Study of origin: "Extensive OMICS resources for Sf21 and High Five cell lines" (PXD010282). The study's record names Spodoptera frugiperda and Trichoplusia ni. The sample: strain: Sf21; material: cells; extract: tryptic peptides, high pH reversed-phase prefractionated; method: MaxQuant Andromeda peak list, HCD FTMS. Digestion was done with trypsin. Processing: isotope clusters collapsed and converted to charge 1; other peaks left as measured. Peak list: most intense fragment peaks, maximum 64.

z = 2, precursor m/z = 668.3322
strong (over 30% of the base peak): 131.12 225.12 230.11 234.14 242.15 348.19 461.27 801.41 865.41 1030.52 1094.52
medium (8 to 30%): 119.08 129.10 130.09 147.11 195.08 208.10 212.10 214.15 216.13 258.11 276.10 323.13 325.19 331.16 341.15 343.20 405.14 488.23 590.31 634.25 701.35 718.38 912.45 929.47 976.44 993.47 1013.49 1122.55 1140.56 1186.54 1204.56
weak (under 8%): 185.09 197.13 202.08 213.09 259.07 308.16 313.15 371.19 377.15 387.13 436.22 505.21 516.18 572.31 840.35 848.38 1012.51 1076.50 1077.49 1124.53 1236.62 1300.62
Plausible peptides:
  IQTQM(ox)QELNSK (99%)
Calculated mass: 1334.6500 Da
Error: -0.1 ppm
Matched intensity: 73%
Bonds covered: 9 of 10
Organism: Spodoptera frugiperda
Measured neutral mass: 1334.650 Da
Fragment ions: 147.11 is y1; 234.14 is y2; 348.19 is y3; 461.27 is y4; 590.31 is y5; 718.38 is y6; 865.41 is y7; 993.47 is y8; 1094.52 is y9; 242.15 is b2; 343.20 is b3; 129.10 is y1-18; 130.09 is y1-17; 216.13 is y2-18; 331.16 is y3-17; 572.31 is y5-18; 701.35 is y6-17; 801.41 is y7-64; 848.38 is y7-17; 929.47 is y8-64; 976.44 is y8-17; 488.23 is y8-18^2+; 1030.52 is y9-64; 1076.50 is y9-18; 1077.49 is y9-17; 1204.56 is y10-18; 225.12 is b2-17; 325.19 is b3-18; 214.15 is a2; 202.08 is internal NS; 212.10 is internal QT-18; 230.11 is internal QT; 258.11 is internal QE; 276.10 is internal QM(ox); 371.19 is internal QEL; 377.15 is internal TQM(ox); 387.13 is internal M(ox)QE-18; 405.14 is internal M(ox)QE; 505.21 is internal QTQM(ox)